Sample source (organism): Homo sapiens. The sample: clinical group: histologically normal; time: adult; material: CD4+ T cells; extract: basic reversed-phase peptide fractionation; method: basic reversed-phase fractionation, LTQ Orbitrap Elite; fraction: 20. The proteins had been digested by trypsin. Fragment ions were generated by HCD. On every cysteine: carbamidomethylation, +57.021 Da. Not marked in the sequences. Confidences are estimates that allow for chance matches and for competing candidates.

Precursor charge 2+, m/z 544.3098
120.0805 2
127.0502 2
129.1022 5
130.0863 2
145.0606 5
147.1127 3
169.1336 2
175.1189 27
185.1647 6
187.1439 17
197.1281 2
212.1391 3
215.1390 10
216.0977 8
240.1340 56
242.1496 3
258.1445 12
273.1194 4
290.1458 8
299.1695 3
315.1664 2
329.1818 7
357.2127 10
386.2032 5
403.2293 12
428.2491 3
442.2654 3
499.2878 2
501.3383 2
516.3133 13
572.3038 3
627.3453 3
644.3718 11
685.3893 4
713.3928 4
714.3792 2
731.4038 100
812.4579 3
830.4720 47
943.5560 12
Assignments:
ion	m/z
y1	175.1189
y2	290.1458
y3	403.2293
y4	516.3133
y5	644.3718
y6	731.4038
y7	830.4720
y8	943.5560
b1	145.0606
b2	258.1445
b3	357.2127
b5	572.3038
b6	685.3893
y2-NH3	273.1194
y3-NH3	386.2032
y4-NH3	499.2878
y5-NH3	627.3453
y6-H2O	713.3928
y6-NH3	714.3792
y7-H2O	812.4579
b2-H2O	240.1340
int(SQ)	216.0977
int(QI)	242.1496
int(VSQ)	315.1664
int(SQI)	329.1818
int(LVSQ)	428.2491
int(SQIL)	442.2654
Likeliest peptide: (carb)-TLVSQILDR (99%)
Mods: carbamylation on the N-terminus; Theoretical neutral mass: 1086.6033 Da; Precursor error: +1.6 ppm; Backbone bonds with an ion: 8 of 8; Protein match: Rho family-interacting cell polarization regulator 2 (RIPOR2, Q9Y4F9); Protein positions: 860-868; Neutral mass: 1086.605 Da; Order not shown by the fragments: none